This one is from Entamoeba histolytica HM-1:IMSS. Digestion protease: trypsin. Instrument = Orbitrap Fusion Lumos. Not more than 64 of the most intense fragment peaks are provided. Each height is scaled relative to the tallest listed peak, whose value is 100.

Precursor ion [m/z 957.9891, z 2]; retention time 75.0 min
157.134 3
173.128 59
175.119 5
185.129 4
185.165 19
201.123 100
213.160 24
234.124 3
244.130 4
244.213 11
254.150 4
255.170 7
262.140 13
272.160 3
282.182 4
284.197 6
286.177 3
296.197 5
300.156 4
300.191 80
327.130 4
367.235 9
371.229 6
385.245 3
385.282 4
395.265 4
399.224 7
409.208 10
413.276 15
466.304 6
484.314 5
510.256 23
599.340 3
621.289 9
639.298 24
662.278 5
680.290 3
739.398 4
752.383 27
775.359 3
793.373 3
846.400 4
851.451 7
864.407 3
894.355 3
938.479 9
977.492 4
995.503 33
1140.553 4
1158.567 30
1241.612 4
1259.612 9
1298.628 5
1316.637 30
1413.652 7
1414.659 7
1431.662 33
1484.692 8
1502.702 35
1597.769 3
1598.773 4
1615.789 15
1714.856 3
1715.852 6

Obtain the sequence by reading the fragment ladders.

Precursor m/z 957.9891, charge 2+, neutral mass 1913.964 Da.

Take water plus a proton (19.018) as the start and read the y series from the C-terminus:
y2 262.140: +243.122 = a gap, perhaps D + K, or R + S
y3 409.208: +147.068 = F
y4 510.256: +101.048 = T
y5 639.298: +129.042 = E
y6 752.383: +113.085 = L/I
y7 851.451: +99.068 = V
y8 938.479: +87.028 = S
y9 995.503: +57.024 = G
y10 1158.567: +163.064 = Y
y11 1259.612: +101.045 = T
y12 1316.637: +57.025 = G
y13 1431.662: +115.025 = D
y14 1502.702: +71.040 = A
y15 1615.789: +113.087 = L/I
y16 1714.856: +99.067 = V
From the final y ion to the whole peptide (MH+): 200.11 = a gap, perhaps L/I + S, or T + V

b ions read from the N-terminal end; the starting point is a proton (1.007):
b2 201.123: +200.116 = a gap, perhaps L/I + S, or T + V
b3 300.191: +99.068 = V
b4 413.276: +113.085 = L/I
b5 484.314: +71.038 = A
b6 599.340: +115.026 = D
b? 977.492: +378.152 = a gap, not read here

Reading, N- to C-terminus: (200.116 Da)VLADGTYGSVLETF(243.122 Da) (unresolved stretches are given as masses). L stands for leucine or isoleucine, which have the same mass.

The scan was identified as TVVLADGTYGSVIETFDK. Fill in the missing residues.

200.116: TV, 200.116 by calculation
243.122: DK, 243.122 by calculation
Calculated mass 1913.962 Da; observed 1913.964 Da.

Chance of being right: 99%
Fragment ions:
mz,ion
262.140,y2
409.208,y3
510.256,y4
639.298,y5
752.383,y6
851.451,y7
938.479,y8
995.503,y9
1158.567,y10
1259.612,y11
1316.637,y12
1431.662,y13
1502.702,y14
1615.789,y15
1714.856,y16
201.123,b2
300.191,b3
413.276,b4
484.314,b5
599.340,b6
977.492,b10
244.130,y2-H2O
621.289,y5-H2O
1140.553,y10-H2O
1241.612,y11-H2O
1298.628,y12-H2O
1413.652,y13-H2O
1484.692,y14-H2O
1597.769,y15-H2O
282.182,b3-H2O
395.265,b4-H2O
466.304,b5-H2O
739.398,b8-H2O
173.128,a2
385.282,a4
157.134,int(LA-CO)
185.129,int(LA)
185.165,int(VL-CO)
213.160,int(VL)
284.197,int(VLA)
300.156,int(LAD)
399.224,int(VLAD)
1414.659,y13-H2O isotope
1598.773,y15-H2O isotope